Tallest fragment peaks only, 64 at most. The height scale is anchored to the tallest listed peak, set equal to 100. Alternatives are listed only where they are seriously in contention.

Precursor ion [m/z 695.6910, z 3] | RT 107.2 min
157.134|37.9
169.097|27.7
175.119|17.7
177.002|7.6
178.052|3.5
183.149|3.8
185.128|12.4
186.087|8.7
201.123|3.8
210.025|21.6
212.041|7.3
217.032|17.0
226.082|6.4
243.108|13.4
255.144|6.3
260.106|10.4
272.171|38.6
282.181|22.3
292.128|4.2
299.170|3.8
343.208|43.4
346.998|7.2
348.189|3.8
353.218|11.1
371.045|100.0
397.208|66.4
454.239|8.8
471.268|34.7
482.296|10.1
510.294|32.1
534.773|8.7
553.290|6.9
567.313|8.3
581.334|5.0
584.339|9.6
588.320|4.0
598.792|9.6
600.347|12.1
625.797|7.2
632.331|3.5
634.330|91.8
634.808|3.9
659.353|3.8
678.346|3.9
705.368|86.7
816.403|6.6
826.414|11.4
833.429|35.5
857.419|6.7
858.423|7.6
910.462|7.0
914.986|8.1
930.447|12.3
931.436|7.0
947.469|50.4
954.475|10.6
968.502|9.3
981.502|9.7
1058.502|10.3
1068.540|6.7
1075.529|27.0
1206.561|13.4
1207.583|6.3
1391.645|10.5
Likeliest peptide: ALPALDIGQMQNQAYQAPR [0.99]
Molecular formula: C90H145N27O28S
Error: +1.9 ppm
Matched intensity: 68%
Backbone bonds with an ion: 15 of 18
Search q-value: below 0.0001
Organism: Pseudomonas aeruginosa
Measured neutral mass: 2084.051 Da
Matched peaks:
634.330,y5
705.368,y6
397.208,int(PALD)
947.469,y8
343.208,y3
272.171,y2
157.134,a2
833.429,y7
471.268,y4
510.294,int(PALDI)
169.097,int(PA)
1075.529,y9
282.181,b3
175.119,y1
243.108,int(QN)
1206.561,y10
185.128,b2
930.447,y8-NH3
353.218,b4
1391.645,y12
260.106,int(QM)
1058.502,y9-NH3
454.239,y4-NH3
186.087,int(GQ)
567.313,int(PALDIG)
816.403,y7-NH3
255.144,y2-NH3
581.334,b6
292.128,int(YQ)
299.170,int(IGQ)

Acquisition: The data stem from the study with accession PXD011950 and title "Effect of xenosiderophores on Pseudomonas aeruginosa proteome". Taxon: Pseudomonas aeruginosa PAO1. The sample: strain: PAO1; material: cell lysate; medium: iron-starvation medium. Peptides were generated by digestion with trypsin. The data come from Q Exactive.